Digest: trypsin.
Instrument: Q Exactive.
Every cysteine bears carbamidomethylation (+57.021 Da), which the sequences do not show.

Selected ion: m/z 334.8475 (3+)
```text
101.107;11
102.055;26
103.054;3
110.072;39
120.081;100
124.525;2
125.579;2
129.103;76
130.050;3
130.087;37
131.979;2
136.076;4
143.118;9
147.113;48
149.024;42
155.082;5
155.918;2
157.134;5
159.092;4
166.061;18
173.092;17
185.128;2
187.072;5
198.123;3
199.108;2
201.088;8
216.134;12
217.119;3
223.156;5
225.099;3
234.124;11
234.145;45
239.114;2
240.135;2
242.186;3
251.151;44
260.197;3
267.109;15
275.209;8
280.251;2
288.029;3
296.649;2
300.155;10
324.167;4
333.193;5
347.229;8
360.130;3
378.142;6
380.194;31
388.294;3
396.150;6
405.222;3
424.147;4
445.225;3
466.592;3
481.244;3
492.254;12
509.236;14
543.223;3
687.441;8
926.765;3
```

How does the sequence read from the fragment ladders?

Precursor: m/z 334.8475; charge: 3+; neutral mass: 1001.521 Da.

y series, C-terminal end first, starting from the mass of water plus a proton (19.018):
y1 147.113: +128.095 = K
y2 234.145: +87.032 = S
y3 347.229: +113.084 = L/I
Whole peptide (MH+) minus the last y ion: 655.30 = a gap, not read here

With a proton (1.007) as the starting point, the b ladder from the N-terminus reads:
b2 251.151: +250.144 = a mass that would fit H + L/I
b3 380.194: +129.043 = E
b4 509.236: +129.042 = E

Joining the ladders at b 509.236 and y 347.229: 147.07 = F

Reading, N- to C-terminus: [250.144 Da]EEFLSK (unresolved stretches are given as masses). I and L are not distinguished.

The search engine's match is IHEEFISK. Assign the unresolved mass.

- IH: calculated 250.143, observed 250.144
Calculated mass 1001.518 Da; observed 1001.521 Da.

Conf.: 0.99
Fragment assignments:
mz,ion
147.113,y_1 +K
234.145,y_2 +S
347.229,y_3 +I
445.225,y_7++
251.151,b_2 +IH
380.194,b_3 +E
509.236,b_4 +E
129.103,y_1-H2O
130.087,y_1-NH3
216.134,y_2-H2O
217.119,y_2-NH3
223.156,a_2
481.244,a_4
239.114,int(HE-CO)
267.109,int(HE)
378.142,int(HEE-H2O)
396.150,int(HEE)
543.223,int(HEEF)
101.107,K immonium
102.055,E immonium
110.072,H immonium
120.081,F immonium